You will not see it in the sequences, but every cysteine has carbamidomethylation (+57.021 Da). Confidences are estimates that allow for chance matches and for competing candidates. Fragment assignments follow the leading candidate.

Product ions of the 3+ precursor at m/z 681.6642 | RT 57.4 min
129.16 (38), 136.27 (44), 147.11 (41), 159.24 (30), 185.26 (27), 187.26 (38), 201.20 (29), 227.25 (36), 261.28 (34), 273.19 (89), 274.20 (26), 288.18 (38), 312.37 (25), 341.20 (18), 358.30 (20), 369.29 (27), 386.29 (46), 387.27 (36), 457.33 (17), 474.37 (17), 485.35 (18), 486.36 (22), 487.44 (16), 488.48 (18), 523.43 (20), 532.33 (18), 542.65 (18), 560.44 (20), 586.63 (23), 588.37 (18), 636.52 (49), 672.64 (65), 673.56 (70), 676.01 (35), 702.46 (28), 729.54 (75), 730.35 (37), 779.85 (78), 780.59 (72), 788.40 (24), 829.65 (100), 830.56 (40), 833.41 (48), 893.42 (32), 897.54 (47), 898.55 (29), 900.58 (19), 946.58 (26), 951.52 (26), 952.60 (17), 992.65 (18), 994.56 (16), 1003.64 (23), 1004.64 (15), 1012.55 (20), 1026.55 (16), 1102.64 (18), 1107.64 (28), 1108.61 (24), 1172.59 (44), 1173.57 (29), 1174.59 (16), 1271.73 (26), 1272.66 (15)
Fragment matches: {"y(1) +K": 147.11, "y(5)": 532.33, "y(8) +PMH": 897.54, "y(9) +D": 1012.55, "y(10) +C": 1172.59, "y(11) +V": 1271.73, "y(11)++": 636.52, "y(12)++ +W": 729.54, "y(13)++ +T": 779.85, "y(14)++ +V": 829.65, "b(3) +SGQ": 273.19, "b(4) +I": 386.29, "b(5) +V": 485.35, "y(1)-H2O": 129.16, "y(9)-H2O": 994.56, "b(4)-NH3": 369.29, "a(4)": 358.30, "y(4)-H2O or a(5)": 457.33, "parent-H2O+++": 676.01, "imm W": 159.24, "y(8) iso1": 898.55, "y(10) iso1": 1173.57, "y(11) iso1": 1272.66}
Interpretation: SGQIVTWVCDPMHGNTIK [0.99]
Modifications: only the fixed ones
Formula: C88H139N25O27S2
Monoisotopic mass: 2041.9714 Da
Bond coverage: 10 of 17
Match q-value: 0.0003
Neutral mass: 2041.971 Da

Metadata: organism=Arabidopsis thaliana. The digesting enzyme was trypsin. Instrument | Orbitrap Fusion. Fragment masses are of low resolution, good to about 0.5 m/z.